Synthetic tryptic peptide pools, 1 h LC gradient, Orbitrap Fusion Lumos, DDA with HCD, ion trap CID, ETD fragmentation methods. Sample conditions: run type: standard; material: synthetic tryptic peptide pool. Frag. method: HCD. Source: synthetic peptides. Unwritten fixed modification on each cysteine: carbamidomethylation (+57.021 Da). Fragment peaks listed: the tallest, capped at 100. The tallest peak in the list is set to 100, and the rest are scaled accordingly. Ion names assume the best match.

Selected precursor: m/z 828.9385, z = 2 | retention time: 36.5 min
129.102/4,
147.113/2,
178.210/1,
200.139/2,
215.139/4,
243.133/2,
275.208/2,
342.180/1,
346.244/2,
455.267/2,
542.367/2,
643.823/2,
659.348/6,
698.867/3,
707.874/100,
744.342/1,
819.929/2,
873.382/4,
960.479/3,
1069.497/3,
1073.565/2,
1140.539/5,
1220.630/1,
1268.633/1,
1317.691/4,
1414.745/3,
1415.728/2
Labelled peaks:
| m/z | ion |
|---|---|
| 129.102 | y1-H2O |
| 147.113 | y1 |
| 200.139 | int. AK |
| 215.139 | a2 |
| 243.133 | b2 |
| 275.208 | y2 |
| 342.180 | int. PPF |
| 346.244 | y3 |
| 455.267 | int. IPPF |
| 542.367 | y5 |
| 659.348 | y11++ |
| 698.867 | y12-H2O++ |
| 707.874 | y12++ |
| 744.342 | int. PPFICE |
| 819.929 | p-H2O++ |
| 960.479 | y8 |
| 1073.565 | y9 |
| 1220.630 | y10 |
| 1317.691 | y11 |
| 1414.745 | y12 |
| 1415.728 | y12 isotope |
Candidate: EIPPFICEEPVAKK [0.99]
Monoisotopic mass: 1655.8593 Da
Matched intensity: 91%
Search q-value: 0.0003
Measured neutral mass: 1655.862 Da